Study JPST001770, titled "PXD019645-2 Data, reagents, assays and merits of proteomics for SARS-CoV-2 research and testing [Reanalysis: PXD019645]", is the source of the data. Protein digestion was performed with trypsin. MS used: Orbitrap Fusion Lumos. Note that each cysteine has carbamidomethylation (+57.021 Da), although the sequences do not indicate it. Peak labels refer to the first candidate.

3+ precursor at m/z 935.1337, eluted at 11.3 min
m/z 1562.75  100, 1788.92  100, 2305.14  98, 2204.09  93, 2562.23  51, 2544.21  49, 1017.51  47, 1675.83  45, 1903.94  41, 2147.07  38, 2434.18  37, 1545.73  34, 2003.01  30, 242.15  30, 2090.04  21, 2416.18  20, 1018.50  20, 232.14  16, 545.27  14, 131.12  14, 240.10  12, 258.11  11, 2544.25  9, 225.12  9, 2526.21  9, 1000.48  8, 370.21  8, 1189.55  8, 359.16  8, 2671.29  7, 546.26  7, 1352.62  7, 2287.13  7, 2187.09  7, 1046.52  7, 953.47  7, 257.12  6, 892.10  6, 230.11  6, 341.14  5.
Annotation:
y2 +GR: 232.14
y5 +PSE: 545.27
y9: 1017.51
y11 +GD: 1189.55
y12 +Y: 1352.62
y14 +PL: 1562.75
y15 +L: 1675.83
y16 +I: 1788.92
y17 +D: 1903.94
y18 +V: 2003.01
y19 +S: 2090.04
y20 +G: 2147.07
y21 +G: 2204.09
y22 +T: 2305.14
y23 +E: 2434.18
y24 +Q: 2562.23
b2 +IQ: 242.15
b3 +Q: 370.21
y9-NH3: 1000.48
y14-NH3: 1545.73
y22-H2O: 2287.13
y23-H2O: 2416.18
y24-H2O: 2544.25
b2-NH3: 225.12
internal QE-CO: 230.11
internal QE-H2O: 240.10
internal QQ: 257.12
internal QE: 258.11
internal QET-H2O: 341.14
internal QET: 359.16
internal PLYGD: 546.26
What it could be:
#1 IQQETGGSVDILPLYGDTSQRPSEGR: firm
Molecular formula: C118H191N35O44; Mass error: +0.3 ppm; Intensity explained: 88%; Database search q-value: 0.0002; Neutral mass: 2802.379 Da; Stretches of unproven order: I1-Q2, P13-L14, G16-D17, T18-R21, P22-E24, G25-R26